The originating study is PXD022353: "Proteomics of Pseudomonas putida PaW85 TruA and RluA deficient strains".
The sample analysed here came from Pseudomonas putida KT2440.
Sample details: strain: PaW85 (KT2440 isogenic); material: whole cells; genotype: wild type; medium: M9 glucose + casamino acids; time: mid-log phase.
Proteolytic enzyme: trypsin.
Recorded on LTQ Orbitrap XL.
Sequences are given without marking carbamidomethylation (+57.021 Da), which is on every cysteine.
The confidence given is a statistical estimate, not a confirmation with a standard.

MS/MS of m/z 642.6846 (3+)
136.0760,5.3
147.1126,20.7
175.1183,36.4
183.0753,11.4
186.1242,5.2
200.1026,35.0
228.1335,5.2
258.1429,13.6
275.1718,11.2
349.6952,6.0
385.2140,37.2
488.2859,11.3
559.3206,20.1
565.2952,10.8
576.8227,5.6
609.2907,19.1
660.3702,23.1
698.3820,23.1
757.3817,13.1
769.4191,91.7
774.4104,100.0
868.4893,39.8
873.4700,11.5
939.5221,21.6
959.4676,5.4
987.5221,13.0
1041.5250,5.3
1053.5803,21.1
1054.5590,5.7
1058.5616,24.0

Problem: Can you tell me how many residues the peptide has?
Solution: The peptide has 18 residues.

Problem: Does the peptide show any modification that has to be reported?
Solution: No modifications to list.

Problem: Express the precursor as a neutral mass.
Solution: 1925.032 Da, which is the difference m/z − 1.00728 multiplied by 3.

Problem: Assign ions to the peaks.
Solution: 147.1126 = y1 +K, 275.1718 = y2 +Q, 488.2859 = y4 +NV, 559.3206 = y5 +A, 660.3702 = y6 +T, 774.4104 = y7 +N, 873.4700 = y8 +V, 987.5221 = y9 +N, 1058.5616 = y10 +A, 698.3820 = b6, 349.6952 = b6++, 769.4191 = b7 +A, 385.2140 = b7++, 868.4893 = b8 +V, 939.5221 = b9 +A, 1053.5803 = b10 +N, 576.8227 = b11++ +V, 258.1429 = y2-NH3, 757.3817 = y7-NH3, 1041.5250 = y10-NH3, 200.1026 = internal QA, 228.1335 = internal VQ

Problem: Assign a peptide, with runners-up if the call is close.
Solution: KLEQAQAVANVNTANVQK, high